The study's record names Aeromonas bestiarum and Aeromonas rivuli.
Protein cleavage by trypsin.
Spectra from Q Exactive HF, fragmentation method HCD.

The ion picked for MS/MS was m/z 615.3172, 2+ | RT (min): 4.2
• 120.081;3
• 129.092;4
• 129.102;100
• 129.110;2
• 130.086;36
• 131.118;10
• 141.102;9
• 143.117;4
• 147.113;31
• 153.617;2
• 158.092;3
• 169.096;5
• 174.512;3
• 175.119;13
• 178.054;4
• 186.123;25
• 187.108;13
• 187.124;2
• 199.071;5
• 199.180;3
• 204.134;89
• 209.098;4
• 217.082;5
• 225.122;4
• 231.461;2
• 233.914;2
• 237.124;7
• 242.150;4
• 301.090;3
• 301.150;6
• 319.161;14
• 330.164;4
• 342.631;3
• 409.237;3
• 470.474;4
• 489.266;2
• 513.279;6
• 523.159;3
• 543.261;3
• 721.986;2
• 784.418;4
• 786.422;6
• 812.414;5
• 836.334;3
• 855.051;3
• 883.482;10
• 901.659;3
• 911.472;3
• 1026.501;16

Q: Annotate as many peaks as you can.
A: 147.113: y1+; 204.134: y2+; 319.161: y3+; 489.266: y5+; 242.150: b2+; 513.279: b4+; 812.414: b7+; 911.472: b8+; 1026.501: b9+; 129.102: y1-H2O+; 130.086: y1-NH3+; 186.123: y2-H2O+; 187.108: y2-NH3+; 301.150: y3-H2O+; 225.122: b2-NH3+; 883.482: a8+

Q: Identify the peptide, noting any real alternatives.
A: IQDRPMAVDGK (99%)

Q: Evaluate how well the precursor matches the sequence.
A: Error in ppm: -2.9 (calculated m/z 615.3190).